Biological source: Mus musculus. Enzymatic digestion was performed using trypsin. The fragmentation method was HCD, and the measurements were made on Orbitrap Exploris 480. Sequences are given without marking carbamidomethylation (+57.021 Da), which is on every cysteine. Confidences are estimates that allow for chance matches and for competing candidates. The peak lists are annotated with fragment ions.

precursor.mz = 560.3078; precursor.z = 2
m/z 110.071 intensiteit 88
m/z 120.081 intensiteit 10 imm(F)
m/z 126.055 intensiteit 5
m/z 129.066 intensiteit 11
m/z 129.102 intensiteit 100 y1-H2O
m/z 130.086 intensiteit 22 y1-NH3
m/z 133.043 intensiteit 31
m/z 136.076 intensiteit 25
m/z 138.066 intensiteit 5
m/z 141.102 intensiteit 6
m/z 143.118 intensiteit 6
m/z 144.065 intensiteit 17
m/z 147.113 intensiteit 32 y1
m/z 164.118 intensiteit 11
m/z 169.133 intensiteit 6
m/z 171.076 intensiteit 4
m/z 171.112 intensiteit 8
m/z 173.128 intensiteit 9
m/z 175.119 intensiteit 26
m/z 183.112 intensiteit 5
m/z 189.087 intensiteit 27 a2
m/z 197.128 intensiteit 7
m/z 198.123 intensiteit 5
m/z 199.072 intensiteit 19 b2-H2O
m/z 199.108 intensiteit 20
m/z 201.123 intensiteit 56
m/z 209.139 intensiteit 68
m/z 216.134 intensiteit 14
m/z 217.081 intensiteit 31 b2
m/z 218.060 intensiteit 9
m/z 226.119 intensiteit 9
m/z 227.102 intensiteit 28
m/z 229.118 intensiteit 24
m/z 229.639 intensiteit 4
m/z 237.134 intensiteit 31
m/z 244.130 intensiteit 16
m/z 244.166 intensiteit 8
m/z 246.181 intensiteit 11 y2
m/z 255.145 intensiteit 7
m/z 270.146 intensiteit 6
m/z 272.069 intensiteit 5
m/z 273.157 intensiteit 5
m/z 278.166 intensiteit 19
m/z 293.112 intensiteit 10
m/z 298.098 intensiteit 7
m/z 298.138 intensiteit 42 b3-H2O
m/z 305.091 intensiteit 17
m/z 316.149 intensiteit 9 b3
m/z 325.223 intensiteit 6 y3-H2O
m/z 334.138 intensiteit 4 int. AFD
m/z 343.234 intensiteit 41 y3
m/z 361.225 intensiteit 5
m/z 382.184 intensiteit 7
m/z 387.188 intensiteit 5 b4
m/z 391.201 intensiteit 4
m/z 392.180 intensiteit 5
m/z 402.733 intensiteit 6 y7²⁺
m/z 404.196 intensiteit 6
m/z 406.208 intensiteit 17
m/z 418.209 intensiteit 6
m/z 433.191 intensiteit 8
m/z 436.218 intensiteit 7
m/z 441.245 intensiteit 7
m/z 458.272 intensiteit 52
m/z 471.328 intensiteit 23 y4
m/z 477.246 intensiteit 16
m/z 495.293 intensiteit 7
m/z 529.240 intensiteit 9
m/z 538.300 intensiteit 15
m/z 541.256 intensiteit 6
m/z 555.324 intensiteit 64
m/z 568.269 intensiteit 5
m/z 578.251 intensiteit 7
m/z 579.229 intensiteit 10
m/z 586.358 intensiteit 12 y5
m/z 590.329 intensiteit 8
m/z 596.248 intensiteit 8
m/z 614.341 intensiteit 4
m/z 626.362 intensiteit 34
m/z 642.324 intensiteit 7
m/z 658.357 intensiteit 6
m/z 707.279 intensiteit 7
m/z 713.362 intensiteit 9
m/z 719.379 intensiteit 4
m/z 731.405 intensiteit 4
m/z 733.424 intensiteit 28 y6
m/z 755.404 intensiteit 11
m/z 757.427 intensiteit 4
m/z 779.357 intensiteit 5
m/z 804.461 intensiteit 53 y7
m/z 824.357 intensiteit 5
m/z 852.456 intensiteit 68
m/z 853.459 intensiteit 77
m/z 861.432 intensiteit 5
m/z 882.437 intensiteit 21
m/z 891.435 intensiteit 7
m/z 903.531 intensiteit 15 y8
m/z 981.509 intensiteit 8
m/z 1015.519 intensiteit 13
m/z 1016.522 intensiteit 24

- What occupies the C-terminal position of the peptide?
  Lysine, written K.

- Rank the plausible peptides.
  1) DTVAFDKPVK | 99%
Another precursor seems to contribute: VECGSKYPEAPPSVR (3+, m/z 559.27): y1 = 175.119, b2 = 229.118, y4 = 458.272, y5 = 555.324, y6 = 626.362, y7 = 755.404, b7 = 824.357, y8 = 852.456, y9 = 1015.519